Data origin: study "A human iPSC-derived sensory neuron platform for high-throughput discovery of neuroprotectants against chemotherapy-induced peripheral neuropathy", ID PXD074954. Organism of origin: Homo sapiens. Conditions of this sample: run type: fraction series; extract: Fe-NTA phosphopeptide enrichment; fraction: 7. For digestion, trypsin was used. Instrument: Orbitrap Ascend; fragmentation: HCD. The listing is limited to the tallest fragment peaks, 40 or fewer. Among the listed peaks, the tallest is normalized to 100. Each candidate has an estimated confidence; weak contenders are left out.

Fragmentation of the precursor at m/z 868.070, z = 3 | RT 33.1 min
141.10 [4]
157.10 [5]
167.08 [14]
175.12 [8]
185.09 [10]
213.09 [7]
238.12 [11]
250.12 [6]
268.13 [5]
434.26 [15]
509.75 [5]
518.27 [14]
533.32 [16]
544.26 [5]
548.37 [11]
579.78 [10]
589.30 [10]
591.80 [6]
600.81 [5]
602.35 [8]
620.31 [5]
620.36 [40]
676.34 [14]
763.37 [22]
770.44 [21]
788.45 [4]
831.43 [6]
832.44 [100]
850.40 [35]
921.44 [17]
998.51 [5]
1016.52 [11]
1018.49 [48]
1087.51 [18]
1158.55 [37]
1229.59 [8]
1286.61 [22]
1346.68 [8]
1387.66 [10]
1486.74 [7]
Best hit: [TMTpro]-EVSPDPSTTGAAS[Phospho]PASSSAGGSAAR 99%
PTMs: a TMTpro tag on the N-terminus and phosphorylation on S13
Calculated mass: 2601.1880 Da
Bonds covered: 14 of 24
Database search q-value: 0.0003
Species: Homo sapiens
Order taken from the database: P4-D5, P6-S7, T8-A11, A12-S13, G20-A24
Annotation: 157.10 (internal SP-CO), 167.08 (internal SP-H2O), 175.12 (y1), 185.09 (internal SP), 213.09 (internal PD), 434.26 (b1), 509.75 (y12(2+)), 518.27 (y6), 533.32 (b2), 544.26 (y13-H3PO4(2+)), 579.78 (y14-H3PO4(2+)), 589.30 (y7), 602.35 (b3-H2O), 620.36 (b3), 676.34 (y8), 763.37 (y9), 832.44 (b5), 850.40 (y10), 921.44 (y11), 998.51 (b7-H2O), 1016.52 (b7), 1018.49 (y12), 1087.51 (y13-H3PO4), 1158.55 (y14-H3PO4), 1229.59 (y15-H3PO4), 1286.61 (y16-H3PO4), 1346.68 (b11), 1387.66 (y17-H3PO4), 1486.74 (b13-H3PO4)